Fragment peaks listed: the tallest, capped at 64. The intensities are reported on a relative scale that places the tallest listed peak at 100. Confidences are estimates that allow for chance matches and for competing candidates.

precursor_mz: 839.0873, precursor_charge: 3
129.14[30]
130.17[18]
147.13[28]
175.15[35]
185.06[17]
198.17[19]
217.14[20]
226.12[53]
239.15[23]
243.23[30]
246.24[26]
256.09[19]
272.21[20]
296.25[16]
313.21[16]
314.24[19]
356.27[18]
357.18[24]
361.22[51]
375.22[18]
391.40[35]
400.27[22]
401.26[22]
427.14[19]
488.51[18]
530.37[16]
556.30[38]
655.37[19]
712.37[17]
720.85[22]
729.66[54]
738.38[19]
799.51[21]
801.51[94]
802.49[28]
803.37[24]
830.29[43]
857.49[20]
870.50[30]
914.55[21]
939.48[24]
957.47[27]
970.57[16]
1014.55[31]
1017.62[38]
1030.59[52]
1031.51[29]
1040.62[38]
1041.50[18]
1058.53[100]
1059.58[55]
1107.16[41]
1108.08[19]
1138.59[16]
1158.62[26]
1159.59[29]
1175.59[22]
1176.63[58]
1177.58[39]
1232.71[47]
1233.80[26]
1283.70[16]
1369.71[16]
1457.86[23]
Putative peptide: VRPSTGNSASTPQSQCLPSEIEVK
How sure: 99%
Matched intensity: 47%
Cleavages seen: 14 of 23
Source protein: Anaphase-promoting complex subunit 7 (ANAPC7, Q9UJX3)
Location: 82-105
Organism: Homo sapiens
Residues whose order the peaks leave open: V1-R2, P3-N7, P12-Q13, S14-Q15, P18-E20
Identified fragments: y1 (147.13), b2-NH3 (239.15), y2 (246.24), b2 (256.09), y3-H2O or b7²⁺ (357.18), y3 (375.22), b8²⁺ (400.27), y4 (488.51), b7 (712.37), y13²⁺ (729.66), b8 (799.51), y7 (801.51), y7 isotope (802.49), b9 (870.50), y8 (914.55), b10-H2O (939.48), b10 (957.47), b20²⁺ (1014.55), y9 (1017.62), b11-H2O (1040.62), b11 (1058.53), b11 isotope (1059.58), b12-NH3 (1138.59), y11 (1232.71), y11 isotope (1233.80), b13 (1283.70), y13 (1457.86)

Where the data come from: Sample organism: Homo sapiens. Protease for the digest: trypsin. Spectra from Orbitrap Fusion Lumos. MS2 resolution: low (0.5 m/z tolerance).